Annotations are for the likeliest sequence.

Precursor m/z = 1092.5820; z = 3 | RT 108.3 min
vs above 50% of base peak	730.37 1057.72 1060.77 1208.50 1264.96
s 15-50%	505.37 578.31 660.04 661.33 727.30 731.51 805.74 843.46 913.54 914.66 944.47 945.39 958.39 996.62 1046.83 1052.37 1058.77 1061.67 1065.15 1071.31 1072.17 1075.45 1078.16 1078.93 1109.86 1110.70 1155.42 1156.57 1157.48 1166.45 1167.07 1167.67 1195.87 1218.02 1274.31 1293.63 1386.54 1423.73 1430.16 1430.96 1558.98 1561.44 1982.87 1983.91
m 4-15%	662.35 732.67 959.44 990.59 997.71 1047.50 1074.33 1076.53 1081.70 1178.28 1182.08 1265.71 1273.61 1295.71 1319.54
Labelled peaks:
ion	m/z
y7	730.37
y8	843.46
y9	944.47
y10	1057.72
y12	1293.63
y20 2+	1182.08
y24 2+	1386.54
y25 2+	1430.16
b2	505.37
b6	913.54
b8	1155.42
b9 2+	660.04
b14	1982.87
b15 2+	1060.77
b16 2+	1109.86
b17 2+	1166.45
b19 2+	1273.61
y7 M+1	731.51
y9 M+1	945.39
y10 M+1	1058.77
b14 M+1	1983.91
Call: (+304.21)-ISPPVDLEYQYMLEHVITLPSAAQTR
Reliability: high, 90%
Modifications: a TMTpro tag on the N-terminus
Molecular formula: C142[13C]7H236N34[15N]2O44S
Monoisotopic mass: 3274.7232 Da
Error: +0.3 ppm
Intensity explained: 42%
Bond coverage: 11 of 25
Protein match: Kinetochore-associated protein 1 (KNTC1, P50748)
Observed mass: 3274.724 Da

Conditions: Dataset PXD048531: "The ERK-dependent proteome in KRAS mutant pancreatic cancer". The sample material stems from Homo sapiens. Protein digestion was performed with trypsin. MS/MS on Orbitrap Fusion Lumos, fragmentation by CID. Expect fragment mass errors of up to 0.5 m/z.